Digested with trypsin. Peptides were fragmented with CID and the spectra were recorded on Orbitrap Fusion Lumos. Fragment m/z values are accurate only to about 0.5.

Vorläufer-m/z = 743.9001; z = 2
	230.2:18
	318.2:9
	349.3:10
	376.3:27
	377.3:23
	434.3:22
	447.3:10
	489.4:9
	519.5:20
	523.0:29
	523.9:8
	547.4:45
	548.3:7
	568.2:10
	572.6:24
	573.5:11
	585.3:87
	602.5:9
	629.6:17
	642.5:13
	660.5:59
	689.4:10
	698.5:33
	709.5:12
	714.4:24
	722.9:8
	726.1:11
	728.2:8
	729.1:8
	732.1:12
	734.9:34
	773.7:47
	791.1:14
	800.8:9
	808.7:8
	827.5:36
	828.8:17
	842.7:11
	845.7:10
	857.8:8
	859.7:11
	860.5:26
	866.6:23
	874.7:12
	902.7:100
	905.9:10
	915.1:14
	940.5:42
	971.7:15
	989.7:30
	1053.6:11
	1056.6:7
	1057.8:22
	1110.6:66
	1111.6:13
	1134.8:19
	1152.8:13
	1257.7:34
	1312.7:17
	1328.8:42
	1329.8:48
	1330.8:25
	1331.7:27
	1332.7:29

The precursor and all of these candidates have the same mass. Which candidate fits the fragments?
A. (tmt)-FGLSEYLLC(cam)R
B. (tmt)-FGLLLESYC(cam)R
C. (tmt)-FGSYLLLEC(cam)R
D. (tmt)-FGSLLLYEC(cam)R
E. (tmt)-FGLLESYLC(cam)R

The peptide is (tmt)-FGLLLESYC(cam)R (B). b and y ions matched to peaks: 8 for A, 15 for B, 6 for C, 7 for D and 12 for E.

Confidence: 99%
Ions assigned: 318.2 y2-17, 349.3 a1, 377.3 b1, 434.3 b2, 519.5 a3, 547.4 b3, 548.3 b3 isotope, 585.3 y4, 642.5 b4-18, 660.5 b4, 714.4 y5, 734.9 precursor-18^2, 773.7 b5, 827.5 y6, 874.7 a6, 902.7 b6, 940.5 y7, 971.7 b7-18, 989.7 b7, 1053.6 y8, 1110.6 y9, 1111.6 y9 isotope, 1134.8 b8-18, 1152.8 b8, 1312.7 b9